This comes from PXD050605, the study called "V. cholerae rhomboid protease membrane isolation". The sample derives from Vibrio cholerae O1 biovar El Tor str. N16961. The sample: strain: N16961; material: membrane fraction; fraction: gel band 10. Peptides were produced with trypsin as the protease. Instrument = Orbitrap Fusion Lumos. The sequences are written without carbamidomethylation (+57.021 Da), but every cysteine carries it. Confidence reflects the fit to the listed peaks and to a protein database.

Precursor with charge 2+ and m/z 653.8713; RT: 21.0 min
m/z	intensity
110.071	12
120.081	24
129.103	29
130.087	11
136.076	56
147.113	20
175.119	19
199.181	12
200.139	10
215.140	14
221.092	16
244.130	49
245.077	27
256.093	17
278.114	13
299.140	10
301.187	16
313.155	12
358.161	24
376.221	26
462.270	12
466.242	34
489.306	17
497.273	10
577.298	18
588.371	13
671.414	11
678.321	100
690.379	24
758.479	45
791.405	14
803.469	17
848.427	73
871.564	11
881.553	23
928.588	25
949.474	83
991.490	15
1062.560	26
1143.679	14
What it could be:
* YGGTGLGLVITQK	99%
Calculated monoisotopic mass: 1305.7293 Da
Mass error: -0.9 ppm
Explained intensity: 30%
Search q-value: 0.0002
Protein match: histidine kinase (VC_2453, Q9KPC0)
Neutral mass: 1305.728 Da
Residues the ladder does not order: G7-L8, T11-Q12
Identified fragments: y1-H2O 129.103 | y1-NH3 130.087 | immonium Y 136.076 | y1 147.113 | b2 221.092 | b3 278.114 | y3 376.221 | y4 489.306 | y5 588.371 | y7 758.479 | y8 871.564 | y9 928.588 | y12 1143.679